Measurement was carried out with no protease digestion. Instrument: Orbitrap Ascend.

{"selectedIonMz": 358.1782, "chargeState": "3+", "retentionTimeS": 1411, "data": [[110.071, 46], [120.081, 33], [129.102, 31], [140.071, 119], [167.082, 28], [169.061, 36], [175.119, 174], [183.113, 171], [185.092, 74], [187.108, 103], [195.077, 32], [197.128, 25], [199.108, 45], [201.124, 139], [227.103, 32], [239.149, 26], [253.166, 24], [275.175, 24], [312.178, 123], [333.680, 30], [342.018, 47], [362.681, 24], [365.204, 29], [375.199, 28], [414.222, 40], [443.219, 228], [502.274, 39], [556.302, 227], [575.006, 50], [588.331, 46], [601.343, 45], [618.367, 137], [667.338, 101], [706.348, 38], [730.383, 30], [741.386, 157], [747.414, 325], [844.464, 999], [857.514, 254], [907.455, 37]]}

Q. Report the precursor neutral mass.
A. Multiplying (m/z − 1.00728) by 3 gives a neutral mass of 1071.513 Da.

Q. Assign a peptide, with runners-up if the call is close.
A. ETTGQIMHR [0.99]

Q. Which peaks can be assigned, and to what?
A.
m/z 110.071: imm H
m/z 175.119: y1+
m/z 312.178: y2+
m/z 362.681: y6-NH3++
m/z 443.219: y3+
m/z 556.302: y4+
m/z 667.338: y5-NH3+
m/z 741.386: y6+